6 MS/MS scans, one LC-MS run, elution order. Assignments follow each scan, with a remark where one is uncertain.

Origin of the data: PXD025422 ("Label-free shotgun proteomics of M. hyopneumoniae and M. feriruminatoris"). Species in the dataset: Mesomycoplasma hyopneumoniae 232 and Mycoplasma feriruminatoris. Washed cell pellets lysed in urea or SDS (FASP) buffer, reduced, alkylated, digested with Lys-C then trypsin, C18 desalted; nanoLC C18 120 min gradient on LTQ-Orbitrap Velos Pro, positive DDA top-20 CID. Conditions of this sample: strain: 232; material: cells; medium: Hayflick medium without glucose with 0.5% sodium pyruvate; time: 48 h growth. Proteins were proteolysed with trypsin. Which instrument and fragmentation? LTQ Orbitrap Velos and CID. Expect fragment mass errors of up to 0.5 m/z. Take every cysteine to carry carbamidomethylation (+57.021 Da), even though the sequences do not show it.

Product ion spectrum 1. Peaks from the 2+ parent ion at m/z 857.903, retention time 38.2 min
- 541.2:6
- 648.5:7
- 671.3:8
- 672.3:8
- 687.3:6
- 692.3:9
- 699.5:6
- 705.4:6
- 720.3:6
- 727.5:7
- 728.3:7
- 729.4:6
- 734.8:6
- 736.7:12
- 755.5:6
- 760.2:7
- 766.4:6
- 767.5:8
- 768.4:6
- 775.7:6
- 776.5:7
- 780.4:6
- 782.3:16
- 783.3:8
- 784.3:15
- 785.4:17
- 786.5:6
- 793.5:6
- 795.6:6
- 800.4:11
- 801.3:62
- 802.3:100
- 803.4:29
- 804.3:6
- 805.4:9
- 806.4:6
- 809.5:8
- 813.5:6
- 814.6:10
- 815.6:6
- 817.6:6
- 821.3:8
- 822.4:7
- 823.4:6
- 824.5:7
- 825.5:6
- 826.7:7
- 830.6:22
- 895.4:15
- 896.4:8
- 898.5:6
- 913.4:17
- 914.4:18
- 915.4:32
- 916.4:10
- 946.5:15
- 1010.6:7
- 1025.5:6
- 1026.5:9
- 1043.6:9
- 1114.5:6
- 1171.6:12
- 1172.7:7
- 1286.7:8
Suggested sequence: LEGEN[+0.9840]GAQLPNSNQN[+0.9840]K
Estimated confidence: 45%
Alternative assignments: LEGEN[+0.9840]GAQLPNSN[+0.9840]QNK 25%; LEGEN[+0.9840]GAQLPN[+0.9840]SNQNK 15%; LEGEN[+0.9840]GAQLPNSNQ[+0.9840]NK 10%
Localization is not certain.
Ion assignments, taking the likeliest candidate: 672.3 -> b7; 687.3 -> y6-H2O; 705.4 -> y6; 782.3 -> b8-H2O; 784.3 -> y7-H2O; 785.4 -> y7-NH3; 786.5 -> y7-NH3 M+1; 800.4 -> b8; 801.3 -> y15^2; 802.3 -> y7; 803.4 -> y7 M+1; 895.4 -> b9-H2O; 898.5 -> y8-NH3; 913.4 -> b9; 915.4 -> y8; 916.4 -> y8 M+1; 1025.5 -> y9-H2O; 1026.5 -> y9-NH3; 1043.6 -> y9; 1114.5 -> y10; 1171.6 -> y11; 1172.7 -> y11 M+1; 1286.7 -> y12

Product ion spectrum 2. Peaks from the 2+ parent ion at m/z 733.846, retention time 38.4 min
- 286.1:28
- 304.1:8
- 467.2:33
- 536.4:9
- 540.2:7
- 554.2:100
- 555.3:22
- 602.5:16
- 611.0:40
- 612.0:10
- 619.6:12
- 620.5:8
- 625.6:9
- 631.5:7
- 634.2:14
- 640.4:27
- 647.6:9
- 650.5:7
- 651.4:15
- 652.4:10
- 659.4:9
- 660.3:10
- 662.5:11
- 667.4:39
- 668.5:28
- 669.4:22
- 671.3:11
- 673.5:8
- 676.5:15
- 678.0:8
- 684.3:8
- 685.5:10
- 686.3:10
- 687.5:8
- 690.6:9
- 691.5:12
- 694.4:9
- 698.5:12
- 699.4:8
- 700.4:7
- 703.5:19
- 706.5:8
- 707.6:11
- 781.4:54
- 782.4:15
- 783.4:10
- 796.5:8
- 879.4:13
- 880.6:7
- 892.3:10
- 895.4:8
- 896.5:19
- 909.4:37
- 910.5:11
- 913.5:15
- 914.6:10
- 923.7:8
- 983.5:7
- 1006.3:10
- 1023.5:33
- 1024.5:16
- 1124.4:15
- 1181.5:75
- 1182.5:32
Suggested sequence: LN[+0.9840]NTNQNLSYER
Estimated confidence: 65%
Alternative assignments: LNN[+0.9840]TNQNLSYER 30%
Localization is not certain.
Ion assignments, taking the likeliest candidate: 286.1 -> y2-H2O; 304.1 -> y2; 467.2 -> y3; 540.2 -> b5-H2O; 554.2 -> y4; 555.3 -> y4 M+1; 611.0 -> y10-H2O^2; 667.4 -> y5; 781.4 -> y6; 892.3 -> y7-NH3; 895.4 -> b8-H2O; 896.5 -> b8-NH3; 909.4 -> y7; 910.5 -> y7 M+1; 913.5 -> b8; 914.6 -> b8 M+1; 983.5 -> b9-NH3; 1023.5 -> y8; 1024.5 -> y8 M+1; 1124.4 -> y9

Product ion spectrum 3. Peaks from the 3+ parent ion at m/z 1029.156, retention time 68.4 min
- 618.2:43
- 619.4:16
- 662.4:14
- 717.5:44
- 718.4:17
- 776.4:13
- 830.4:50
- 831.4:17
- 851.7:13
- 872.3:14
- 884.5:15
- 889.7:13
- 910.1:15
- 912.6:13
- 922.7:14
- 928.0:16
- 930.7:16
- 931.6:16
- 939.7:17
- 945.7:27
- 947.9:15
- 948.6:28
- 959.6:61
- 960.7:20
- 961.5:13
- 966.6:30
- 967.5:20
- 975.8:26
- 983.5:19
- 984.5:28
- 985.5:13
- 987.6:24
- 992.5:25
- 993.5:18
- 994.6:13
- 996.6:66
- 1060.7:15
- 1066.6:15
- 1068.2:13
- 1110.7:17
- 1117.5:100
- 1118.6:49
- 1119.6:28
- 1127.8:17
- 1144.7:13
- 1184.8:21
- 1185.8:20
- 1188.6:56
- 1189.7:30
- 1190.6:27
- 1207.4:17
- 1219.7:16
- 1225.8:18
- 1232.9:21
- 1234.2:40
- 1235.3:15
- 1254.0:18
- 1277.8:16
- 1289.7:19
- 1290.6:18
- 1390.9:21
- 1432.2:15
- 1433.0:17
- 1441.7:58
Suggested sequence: GSFKLENSQQASSNSETTASAEIVGDEIGK at M+1
Estimated confidence: 80%
Alternative assignments: GSFKLENSQQASSN[+0.9840]SETTASAEIVGDEIGK 5%
Deamidation and a 13C precursor both add about 1 Da.
Ion assignments, taking the likeliest candidate: 618.2 -> y6; 619.4 -> y6 M+1; 662.4 -> b6; 717.5 -> y7; 718.4 -> y7 M+1; 776.4 -> b7; 830.4 -> y8; 831.4 -> y8 M+1; 947.9 -> y19^2; 959.6 -> y9; 960.7 -> y9 M+1; 983.5 -> y20^2; 984.5 -> b19^2; 1117.5 -> y11; 1118.6 -> y11 M+1; 1184.8 -> b23^2; 1188.6 -> y12; 1189.7 -> y12 M+1; 1234.2 -> b24^2; 1289.7 -> y13; 1290.6 -> y13 M+1; 1432.2 -> b28-H2O^2

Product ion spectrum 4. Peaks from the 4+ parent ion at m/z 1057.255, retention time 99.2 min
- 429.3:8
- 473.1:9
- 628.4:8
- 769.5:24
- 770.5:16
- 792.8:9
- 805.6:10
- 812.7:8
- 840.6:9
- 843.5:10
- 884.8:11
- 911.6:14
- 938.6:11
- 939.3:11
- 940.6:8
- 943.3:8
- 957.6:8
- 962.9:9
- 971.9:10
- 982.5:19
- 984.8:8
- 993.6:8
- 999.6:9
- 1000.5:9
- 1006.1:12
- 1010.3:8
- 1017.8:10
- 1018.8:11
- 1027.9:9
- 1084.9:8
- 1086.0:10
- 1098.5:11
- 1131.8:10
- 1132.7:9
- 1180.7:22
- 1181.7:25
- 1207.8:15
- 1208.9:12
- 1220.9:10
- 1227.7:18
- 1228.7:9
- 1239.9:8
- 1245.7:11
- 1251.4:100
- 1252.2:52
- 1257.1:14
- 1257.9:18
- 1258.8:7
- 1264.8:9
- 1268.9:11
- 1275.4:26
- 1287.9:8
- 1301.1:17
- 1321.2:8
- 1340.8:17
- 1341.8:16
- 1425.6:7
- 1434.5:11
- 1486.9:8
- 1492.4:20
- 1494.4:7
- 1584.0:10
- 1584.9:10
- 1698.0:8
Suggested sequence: DATNAPDFGAHN[+0.9840]QHFSPDLTNYIIGSVIEVDDPENPGKK at M+2
Estimated confidence: 45%
Alternative assignments: DATNAPDFGAHNQHFSPDLTN[+0.9840]YIIGSVIEVDDPENPGKK at M+2 15%; DATN[+0.9840]APDFGAHNQHFSPDLTNYIIGSVIEVDDPENPGKK at M+2 10%; DATNAPDFGAHNQ[+0.9840]HFSPDLTNYIIGSVIEVDDPENPGKK at M+2 10%
Ion assignments, taking the likeliest candidate: 429.3 -> y4; 769.5 -> y7; 792.8 -> y15^2; 999.6 -> y9; 1098.5 -> y10; 1131.8 -> y31^3; 1180.7 -> y32^3; 1227.7 -> y11; 1228.7 -> y11 M+1; 1251.4 -> y34^3; 1264.8 -> b23^2; 1275.4 -> y35^3; 1301.1 -> y24^2; 1321.2 -> b24^2; 1340.8 -> y12; 1341.8 -> y12 M+1; 1584.0 -> y15; 1584.9 -> y15 M+1

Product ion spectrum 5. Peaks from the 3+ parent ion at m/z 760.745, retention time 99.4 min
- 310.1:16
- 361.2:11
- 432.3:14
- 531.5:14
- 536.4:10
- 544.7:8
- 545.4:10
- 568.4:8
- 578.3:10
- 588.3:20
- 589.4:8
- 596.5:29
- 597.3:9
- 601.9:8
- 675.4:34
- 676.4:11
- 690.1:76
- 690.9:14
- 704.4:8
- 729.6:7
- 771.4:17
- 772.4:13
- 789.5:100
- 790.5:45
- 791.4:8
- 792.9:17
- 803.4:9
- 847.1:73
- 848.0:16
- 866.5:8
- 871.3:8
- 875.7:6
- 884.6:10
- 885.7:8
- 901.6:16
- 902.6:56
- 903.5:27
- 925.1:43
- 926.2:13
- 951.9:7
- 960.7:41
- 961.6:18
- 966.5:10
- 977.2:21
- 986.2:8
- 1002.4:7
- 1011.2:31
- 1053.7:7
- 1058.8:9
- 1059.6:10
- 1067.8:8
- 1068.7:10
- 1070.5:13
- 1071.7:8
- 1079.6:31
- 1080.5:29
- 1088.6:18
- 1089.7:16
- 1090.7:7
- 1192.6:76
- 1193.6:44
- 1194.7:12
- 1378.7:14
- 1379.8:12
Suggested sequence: PLVPQNDDSLLWINSGVATLK
Estimated confidence: 99%
Alternative assignments: -
Explained intensity: 73%
Ion assignments: 310.1 -> b3; 361.2 -> y3; 432.3 -> y4; 531.5 -> b10-H2O^2 or y5; 544.7 -> y10^2; 588.3 -> y6; 589.4 -> y6 M+1; 597.3 -> b11^2; 675.4 -> y7; 676.4 -> y7 M+1; 690.1 -> b12^2; 771.4 -> y8-H2O; 789.5 -> y8; 790.5 -> y8 M+1; 803.4 -> b14^2; 847.1 -> b15^2; 866.5 -> b16-H2O^2; 875.7 -> b16^2; 884.6 -> y9-H2O; 902.6 -> y9; 903.5 -> y9 M+1; 925.1 -> b17^2; 960.7 -> b18^2; 966.5 -> b9; 977.2 -> y18-H2O^2; 986.2 -> y18^2; 1011.2 -> b19^2; 1058.8 -> b20-H2O^2; 1067.8 -> b20^2; 1079.6 -> b10; 1088.6 -> y10; 1192.6 -> b11; 1193.6 -> b11 M+1; 1378.7 -> b12; 1379.8 -> b12 M+1

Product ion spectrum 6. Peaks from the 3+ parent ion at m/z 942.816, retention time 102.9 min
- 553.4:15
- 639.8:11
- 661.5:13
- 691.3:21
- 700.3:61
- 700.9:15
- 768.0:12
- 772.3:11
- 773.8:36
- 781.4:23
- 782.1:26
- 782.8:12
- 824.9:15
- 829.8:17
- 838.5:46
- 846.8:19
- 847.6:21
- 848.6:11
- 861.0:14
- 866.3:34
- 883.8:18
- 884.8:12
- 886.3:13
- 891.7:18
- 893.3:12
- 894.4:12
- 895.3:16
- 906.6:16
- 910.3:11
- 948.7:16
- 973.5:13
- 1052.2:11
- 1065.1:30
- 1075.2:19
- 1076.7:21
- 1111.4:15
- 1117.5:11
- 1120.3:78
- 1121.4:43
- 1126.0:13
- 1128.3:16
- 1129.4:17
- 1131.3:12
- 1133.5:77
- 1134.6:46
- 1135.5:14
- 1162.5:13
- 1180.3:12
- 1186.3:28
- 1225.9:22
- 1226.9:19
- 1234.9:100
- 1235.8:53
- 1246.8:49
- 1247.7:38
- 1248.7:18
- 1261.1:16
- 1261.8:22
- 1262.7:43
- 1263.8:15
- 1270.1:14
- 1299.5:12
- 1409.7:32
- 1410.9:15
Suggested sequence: QTKPNQIEPLEHYLGQ[+0.9840]TWLMEIR at M+1
Estimated confidence: 50%
Alternative assignments: Q[+0.9840]TKPNQIEPLEHYLGQTWLMEIR at M+1 20%; Q[+0.9840]TKPN[+0.9840]QIEPLEHYLGQTWLMEIR 5%
Ion assignments, taking the likeliest candidate: 639.8 -> b11^2; 661.5 -> y5; 846.8 -> b14^2; 847.6 -> y6; 848.6 -> y6 M+1; 866.3 -> y21^3 or b15-H2O^2; 948.7 -> y7; 1065.1 -> y17^2; 1129.4 -> y18^2; 1186.3 -> y19^2; 1234.9 -> y20^2